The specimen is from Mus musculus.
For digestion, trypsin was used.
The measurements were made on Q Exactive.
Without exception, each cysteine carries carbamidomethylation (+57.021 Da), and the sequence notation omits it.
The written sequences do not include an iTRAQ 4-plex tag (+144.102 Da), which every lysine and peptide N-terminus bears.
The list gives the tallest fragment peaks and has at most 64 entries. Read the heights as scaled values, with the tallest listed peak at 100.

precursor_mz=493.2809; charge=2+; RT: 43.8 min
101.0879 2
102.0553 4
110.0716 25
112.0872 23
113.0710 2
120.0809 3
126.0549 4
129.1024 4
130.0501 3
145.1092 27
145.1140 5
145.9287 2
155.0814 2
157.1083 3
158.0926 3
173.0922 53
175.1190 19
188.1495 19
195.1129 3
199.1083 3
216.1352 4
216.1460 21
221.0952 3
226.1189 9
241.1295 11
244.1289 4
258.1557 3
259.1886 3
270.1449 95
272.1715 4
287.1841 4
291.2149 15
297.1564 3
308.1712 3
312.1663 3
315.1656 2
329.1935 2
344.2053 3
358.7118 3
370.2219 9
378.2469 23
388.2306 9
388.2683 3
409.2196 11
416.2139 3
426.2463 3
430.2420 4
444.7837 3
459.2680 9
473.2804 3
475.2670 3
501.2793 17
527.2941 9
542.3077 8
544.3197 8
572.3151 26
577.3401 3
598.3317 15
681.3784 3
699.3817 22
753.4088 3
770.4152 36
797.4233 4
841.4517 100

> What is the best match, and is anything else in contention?
AAEPLGGAR
Assignment confidence: 99%

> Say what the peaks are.
102.0553 imm E, 112.0872 imm R-NH3, 145.1092 intact tag, 157.1083 y1-H2O, 158.0926 y1-NH3, 175.1190 y1, 188.1495 a1, 216.1460 b1, 259.1886 a2, 287.1841 b2, 388.2306 a3, 473.2804 y5, 699.3817 y7, 770.4152 y8